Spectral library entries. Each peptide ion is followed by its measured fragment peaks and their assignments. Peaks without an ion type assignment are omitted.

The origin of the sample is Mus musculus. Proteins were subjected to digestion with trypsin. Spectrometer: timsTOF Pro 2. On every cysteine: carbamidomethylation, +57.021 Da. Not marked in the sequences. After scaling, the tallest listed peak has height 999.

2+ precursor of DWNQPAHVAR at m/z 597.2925
650.370|999 = y6+;
274.114|252 = a2+;
302.111|226 = b2+;
761.399|192 = y7-NH3+;
892.475|170 = y8+;
553.315|148 = y5+;
875.446|147 = y8-NH3+;
588.775|140 = parent-NH3++;
416.156|129 = b3+;
778.433|86 = y7+;
482.280|82 = y4+;
345.220|72 = y3+;
284.096|70 = b2-H2O+
Est. probability: 99%

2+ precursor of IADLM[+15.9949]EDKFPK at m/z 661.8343
300.153|999 = b3+;
244.163|476 = y2+;
1145.583|427 = y10-CH4SO+;
763.391|408 = y6+;
846.434|387 = y7-CH4SO+;
911.432|377 = y7+ isotope;
910.427|331 = y7+;
634.354|323 = y5+;
573.294|304 = y10-CH4SO++;
605.291|273 = y10++;
1023.511|264 = y8+;
629.835|238 = parent-CH4SO++;
391.236|187 = y3+;
1075.549|180 = y9-CH4SO+ isotope;
746.385|160 = y6-NH3+;
1015.502|147 = b9-CH4SO+;
570.276|145 = y9++ isotope;
1074.542|137 = y9-CH4SO+;
531.747|129 = b9-NH3++;
569.774|120 = y9++;
745.390|115 = y6-H2O+;
1209.591|112 = y10+;
1138.547|102 = y9+;
560.279|101 = b5+;
519.327|100 = y4+;
1192.566|99 = y10-NH3+
Est. probability: 99%

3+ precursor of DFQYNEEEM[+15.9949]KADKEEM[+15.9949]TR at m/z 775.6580
967.907|999 = y15++;
935.908|668 = y15-CH4SO++;
391.159|567 = b3+;
886.877|467 = y14++ isotope;
886.378|283 = y14++;
764.834|231 = y12++;
854.374|203 = y14-CH4SO++;
1023.435|185 = y16-NH3++;
1031.936|167 = y16++;
554.220|148 = b4+;
754.328|141 = parent-CH4SO+++;
924.408|136 = y7+;
877.866|135 = y14-NH3++;
235.106|128 = a2+;
263.101|119 = b2+;
959.403|105 = y15-NH3++;
995.447|103 = y8+;
745.383|97 = y6-CH4SO+;
552.242|97 = y4+;
829.349|94 = y13++;
769.655|89 = parent-H2O+++;
861.411|69 = y7-CH4SO+ isotope;
635.784|69 = y10++;
860.406|66 = y7-CH4SO+;
645.608|59 = y15+++;
373.149|56 = b3-H2O+;
562.271|51 = y9++
Est. probability: 99%

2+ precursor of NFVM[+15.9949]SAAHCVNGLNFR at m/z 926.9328
894.931|999 = parent-CH4SO++;
918.418|381 = parent-NH3++;
979.478|317 = y8+;
1116.535|299 = y9+;
1187.571|263 = y10+;
361.183|244 = b3+;
819.446|229 = y7+;
796.376|215 = y14++;
436.228|166 = y3+;
606.337|165 = y5+;
720.378|158 = y6+;
673.326|139 = y12++;
648.276|131 = b6-H2O+;
262.118|128 = b2+;
746.845|121 = y13++;
666.288|116 = b6+;
1258.612|108 = y11+;
870.908|104 = y15++ 2nd isotope;
1034.416|104 = b9+;
764.374|103 = y14-CH4SO++;
1493.680|94 = y13+ isotope;
846.391|83 = a8+;
1428.679|79 = y13-CH4SO+;
874.376|75 = b8+;
1492.675|73 = y13+;
917.917|70 = parent-H2O++;
737.324|69 = b7+;
305.159|69 = y2-NH3+;
870.412|60 = y15++ isotope;
444.223|48 = b4-CH4SO+;
869.910|47 = y15++;
558.775|47 = y9++;
508.220|46 = b4+;
664.808|43 = y12-NH3++;
720.298|43 = b7-NH3+;
664.318|43 = y12-H2O++;
1099.512|40 = y9-NH3+;
234.122|39 = a2+;
1345.633|35 = y12+
Est. probability: 99%